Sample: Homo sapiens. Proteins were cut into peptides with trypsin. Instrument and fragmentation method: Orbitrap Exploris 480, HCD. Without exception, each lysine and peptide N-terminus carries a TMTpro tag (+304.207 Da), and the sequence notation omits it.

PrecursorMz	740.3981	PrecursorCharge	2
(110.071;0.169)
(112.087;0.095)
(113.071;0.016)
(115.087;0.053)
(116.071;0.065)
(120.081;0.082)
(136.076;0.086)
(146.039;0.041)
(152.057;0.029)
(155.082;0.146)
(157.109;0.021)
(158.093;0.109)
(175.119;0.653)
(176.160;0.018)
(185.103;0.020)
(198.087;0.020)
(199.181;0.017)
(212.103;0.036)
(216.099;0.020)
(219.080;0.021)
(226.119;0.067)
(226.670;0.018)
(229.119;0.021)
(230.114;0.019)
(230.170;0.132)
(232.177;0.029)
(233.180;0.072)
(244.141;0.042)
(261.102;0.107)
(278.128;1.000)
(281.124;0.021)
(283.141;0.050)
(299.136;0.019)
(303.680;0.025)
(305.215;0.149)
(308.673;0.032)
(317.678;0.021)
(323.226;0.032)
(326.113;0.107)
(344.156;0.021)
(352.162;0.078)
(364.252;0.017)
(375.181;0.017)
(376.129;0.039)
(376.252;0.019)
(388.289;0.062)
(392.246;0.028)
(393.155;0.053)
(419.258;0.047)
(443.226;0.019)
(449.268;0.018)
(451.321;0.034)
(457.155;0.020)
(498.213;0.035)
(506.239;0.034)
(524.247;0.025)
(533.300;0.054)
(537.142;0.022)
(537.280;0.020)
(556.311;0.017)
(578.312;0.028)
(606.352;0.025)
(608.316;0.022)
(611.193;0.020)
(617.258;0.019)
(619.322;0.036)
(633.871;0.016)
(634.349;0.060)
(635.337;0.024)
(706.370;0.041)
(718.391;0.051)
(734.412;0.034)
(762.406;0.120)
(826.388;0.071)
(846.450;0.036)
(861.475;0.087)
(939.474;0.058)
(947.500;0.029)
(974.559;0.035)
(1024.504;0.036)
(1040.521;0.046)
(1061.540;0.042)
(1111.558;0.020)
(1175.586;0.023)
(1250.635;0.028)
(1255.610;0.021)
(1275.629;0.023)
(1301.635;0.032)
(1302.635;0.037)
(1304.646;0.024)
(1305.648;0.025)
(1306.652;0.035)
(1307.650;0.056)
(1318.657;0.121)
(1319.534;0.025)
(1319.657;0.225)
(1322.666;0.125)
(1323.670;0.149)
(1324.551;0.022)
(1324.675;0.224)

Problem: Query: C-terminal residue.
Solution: Arginine, i.e. R.

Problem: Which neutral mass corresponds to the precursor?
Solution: Result 1478.782 Da; calc: (m/z − 1.00728) × 2.

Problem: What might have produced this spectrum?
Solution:
  NNTQVLIN(+0.98)CR | 99%

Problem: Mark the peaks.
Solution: 175.119 (y1) | 278.128 (y2) | 393.155 (y3) | 506.239 (y4) | 619.322 (y5) | 718.391 (y6) | 846.450 (y7) | 947.500 (y8) | 1061.540 (y9) | 419.258 (b1) | 533.300 (b2) | 634.349 (b3) | 762.406 (b4) | 861.475 (b5) | 974.559 (b6) | 157.109 (y1-H2O) | 158.093 (y1-NH3) | 261.102 (y2-NH3) | 376.129 (y3-NH3) | 606.352 (a3) | 734.412 (a4) | 198.087 (NT-H2O internal) | 212.103 (TQ-H2O internal) | 216.099 (NT internal) | 229.119 (IN(+0.98) internal) | 230.114 (TQ internal) | 344.156 (NTQ internal) | 443.226 (NTQV internal) | 112.087 (immonium R-NH3) | 305.215 (intact tag)

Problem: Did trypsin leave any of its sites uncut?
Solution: None.

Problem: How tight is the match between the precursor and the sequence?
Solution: Calculated m/z 740.3991 implies an error of -1.3 ppm.

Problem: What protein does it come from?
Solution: Small nuclear ribonucleoprotein Sm D2 (SNRPD2, P62316), residues 38 to 47.